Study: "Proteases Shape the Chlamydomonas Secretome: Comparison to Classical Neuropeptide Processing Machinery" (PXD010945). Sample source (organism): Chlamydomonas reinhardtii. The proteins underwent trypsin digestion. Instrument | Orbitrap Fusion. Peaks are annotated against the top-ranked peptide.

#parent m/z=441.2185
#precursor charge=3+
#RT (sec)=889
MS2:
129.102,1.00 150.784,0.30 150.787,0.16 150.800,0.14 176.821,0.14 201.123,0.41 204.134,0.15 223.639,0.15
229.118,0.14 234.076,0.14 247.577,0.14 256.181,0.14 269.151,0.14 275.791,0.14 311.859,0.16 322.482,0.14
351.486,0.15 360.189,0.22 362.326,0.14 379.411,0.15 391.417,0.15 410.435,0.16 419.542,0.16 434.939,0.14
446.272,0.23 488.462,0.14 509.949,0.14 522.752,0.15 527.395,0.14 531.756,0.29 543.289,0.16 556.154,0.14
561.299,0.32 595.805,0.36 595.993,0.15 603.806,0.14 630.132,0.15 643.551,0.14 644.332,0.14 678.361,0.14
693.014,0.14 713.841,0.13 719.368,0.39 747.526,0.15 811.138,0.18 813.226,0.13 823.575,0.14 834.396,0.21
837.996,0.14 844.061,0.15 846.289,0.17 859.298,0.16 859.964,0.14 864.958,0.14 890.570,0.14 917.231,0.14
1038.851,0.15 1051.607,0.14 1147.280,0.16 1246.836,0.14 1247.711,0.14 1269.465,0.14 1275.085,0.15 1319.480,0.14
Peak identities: 204.134 is y2 | 446.272 is y4 | 223.639 is y4^2 | 561.299 is y5 | 719.368 is y7 | 360.189 is y7^2 | 834.396 is y8 | 531.756 is y10^2 | 595.805 is y11^2 | 129.102 is y1-H2O | 543.289 is y5-H2O | 644.332 is y6-H2O | 522.752 is y10-H2O^2
ID: MKDLDGTDNKGK
Assignment confidence: 0.99
Other candidates: none found
Elemental formula: C53H92N16O21S; Calculated mass: 1320.6344 Da; Matched intensity: 33%; Precursor neutral mass: 1320.634 Da; Order not fixed by the main ion series: D3-L4, G6-T7, N9-K10, G11-K12